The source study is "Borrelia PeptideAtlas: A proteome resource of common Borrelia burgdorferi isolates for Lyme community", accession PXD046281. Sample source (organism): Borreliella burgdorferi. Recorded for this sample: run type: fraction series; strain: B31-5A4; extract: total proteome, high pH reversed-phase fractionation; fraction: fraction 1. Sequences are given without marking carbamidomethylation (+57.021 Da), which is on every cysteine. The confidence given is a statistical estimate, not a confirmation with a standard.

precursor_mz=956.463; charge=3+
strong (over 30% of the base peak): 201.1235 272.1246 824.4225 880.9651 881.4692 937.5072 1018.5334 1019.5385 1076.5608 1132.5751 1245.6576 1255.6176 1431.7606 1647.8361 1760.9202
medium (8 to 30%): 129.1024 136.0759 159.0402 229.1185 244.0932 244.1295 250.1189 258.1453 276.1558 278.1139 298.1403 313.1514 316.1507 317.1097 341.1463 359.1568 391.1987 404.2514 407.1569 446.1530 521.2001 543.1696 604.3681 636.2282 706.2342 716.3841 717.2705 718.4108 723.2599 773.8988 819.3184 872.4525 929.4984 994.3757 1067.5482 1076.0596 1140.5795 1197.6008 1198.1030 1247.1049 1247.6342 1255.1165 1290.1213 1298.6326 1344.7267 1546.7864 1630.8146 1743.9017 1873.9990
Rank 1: [+42.0106]-DLSDNENYIITDSVLNHYNSLKEK with an M+1 precursor (80%); alternatively [+42.0106]-DLSDN[+0.9840]ENYIITDSVLNHYNSLKEK (10%)
Deamidation and a 13C precursor both add about 1 Da.
Assigned peaks (top candidate): y(1)-H2O at 129.1024 | imm. Y at 136.0759 | internal LS at 201.1235 | internal NE at 244.0932 | internal NY-CO at 250.1189 | y(2)-H2O at 258.1453 | y(2) at 276.1558 | internal NY at 278.1139 | internal LSD-H2O at 298.1403 | internal LSD at 316.1507 | internal SDN at 317.1097 | internal NYI at 391.1987 | y(3) at 404.2514 | internal ENY at 407.1569 | internal SDNE at 446.1530 | internal NENY at 521.2001 | y(5) at 604.3681 | y(12)²⁺ at 716.3841 | y(6) at 718.4108 | y(13)²⁺ at 773.8988 | y(14)²⁺ at 824.4225 | y(15)-NH3²⁺ at 872.4525 | y(15)²⁺ at 880.9651 | y(7) at 881.4692 | y(16)²⁺ at 937.5072 | y(8) at 1018.5334 | y(8) iso1 at 1019.5385 | y(18)-NH3²⁺ at 1067.5482 | y(18)²⁺ at 1076.0596 | y(18)²⁺ iso1 at 1076.5608 | y(9) at 1132.5751 | y(19)²⁺ at 1140.5795 | y(20)²⁺ at 1197.6008 | y(20)²⁺ iso1 at 1198.1030 | y(10) at 1245.6576 | y(21)²⁺ at 1255.1165 | y(21)²⁺ iso1 at 1255.6176 | y(22)-NH3²⁺ at 1290.1213 | y(22)²⁺ at 1298.6326 | y(11) at 1344.7267 | y(12) at 1431.7606 | y(13) at 1546.7864 | y(14)-NH3 at 1630.8146 | y(14) at 1647.8361 | y(15)-NH3 at 1743.9017 | y(15) at 1760.9202 | y(16) at 1873.9990